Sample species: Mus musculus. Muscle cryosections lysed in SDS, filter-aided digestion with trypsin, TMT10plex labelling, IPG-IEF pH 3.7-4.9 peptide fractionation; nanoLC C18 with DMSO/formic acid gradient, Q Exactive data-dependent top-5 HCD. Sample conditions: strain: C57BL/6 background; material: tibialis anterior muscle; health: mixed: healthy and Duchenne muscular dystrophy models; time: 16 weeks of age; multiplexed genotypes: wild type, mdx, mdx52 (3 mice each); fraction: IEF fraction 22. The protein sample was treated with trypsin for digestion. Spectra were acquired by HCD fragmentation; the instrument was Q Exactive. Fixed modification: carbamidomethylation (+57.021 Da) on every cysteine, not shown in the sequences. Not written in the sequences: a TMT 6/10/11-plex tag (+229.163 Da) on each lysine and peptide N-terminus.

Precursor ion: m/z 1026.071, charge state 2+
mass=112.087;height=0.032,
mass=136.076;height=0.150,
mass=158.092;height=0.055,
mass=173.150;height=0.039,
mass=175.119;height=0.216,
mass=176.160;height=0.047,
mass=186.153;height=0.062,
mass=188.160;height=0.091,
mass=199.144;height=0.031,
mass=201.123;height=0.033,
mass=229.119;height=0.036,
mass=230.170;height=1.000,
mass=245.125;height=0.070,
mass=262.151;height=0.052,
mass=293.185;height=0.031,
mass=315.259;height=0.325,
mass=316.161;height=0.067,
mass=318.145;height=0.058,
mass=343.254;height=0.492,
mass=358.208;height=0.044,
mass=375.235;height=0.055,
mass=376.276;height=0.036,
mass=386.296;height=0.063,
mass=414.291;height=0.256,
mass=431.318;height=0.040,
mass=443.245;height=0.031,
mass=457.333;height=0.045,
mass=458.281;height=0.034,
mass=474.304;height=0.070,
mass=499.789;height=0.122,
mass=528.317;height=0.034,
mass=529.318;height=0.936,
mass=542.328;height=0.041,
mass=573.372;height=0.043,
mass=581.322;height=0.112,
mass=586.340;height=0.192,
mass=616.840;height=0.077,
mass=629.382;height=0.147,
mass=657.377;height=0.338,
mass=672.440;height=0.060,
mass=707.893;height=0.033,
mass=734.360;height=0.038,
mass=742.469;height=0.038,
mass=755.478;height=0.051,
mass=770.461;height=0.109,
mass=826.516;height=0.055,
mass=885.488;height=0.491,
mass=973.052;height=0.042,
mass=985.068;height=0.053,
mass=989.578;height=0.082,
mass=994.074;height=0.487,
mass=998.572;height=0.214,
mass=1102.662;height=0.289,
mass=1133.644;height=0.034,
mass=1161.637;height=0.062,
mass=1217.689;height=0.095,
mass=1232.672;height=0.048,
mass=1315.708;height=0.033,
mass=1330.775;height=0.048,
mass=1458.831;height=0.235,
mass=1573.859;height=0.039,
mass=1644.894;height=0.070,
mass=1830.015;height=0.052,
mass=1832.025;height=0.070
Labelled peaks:
y1+	175.12
y2+	262.15
y3+	375.24
y4+	474.30
y5+	573.37
y6+	672.44
b1+	343.25
b2+	414.29
b3+	529.32
b4+	586.34
b5+	657.38
b6+	770.46
b7+	885.49
b8+	998.57
b9+	1161.64
b10+	1232.67
y1-NH3+	158.09
y2-NH3+	245.13
y3-NH3+	358.21
y7-CH4SO+	755.48
y8-CH4SO+	826.52
y9-CH4SO+	989.58
y10-CH4SO+	1102.66
y11-CH4SO+	1217.69
y12-CH4SO+	1330.78
y14-CH4SO+	1458.83
y15-CH4SO+	1573.86
y16-CH4SO+	1644.89
b11-CH4SO+	1315.71
a1+	315.26
a2+	386.30
a5+	629.38
a6+	742.47
a9+	1133.64
prec-CH4SO++	994.07
int VV	199.14
int LS	201.12
int ID	229.12
immonium R-NH3	112.09
immonium Y	136.08
whole tag	230.17
Putative IDs: {"LADGAIDLYAM[Oxidation]VVVLSR": 0.99}
PTMs: oxidation on M11
Chemical formula: C89[13C]4H156N21[15N]O27S
Share of listed intensity explained: 85%
Cleavages seen: 16 of 16
From protein: Very long-chain specific acyl-CoA dehydrogenase, mitochondrial (Acadvl, P50544)
Position in protein: 569-585
Observed mass: 2050.127 Da
Order not fixed by the main ion series: none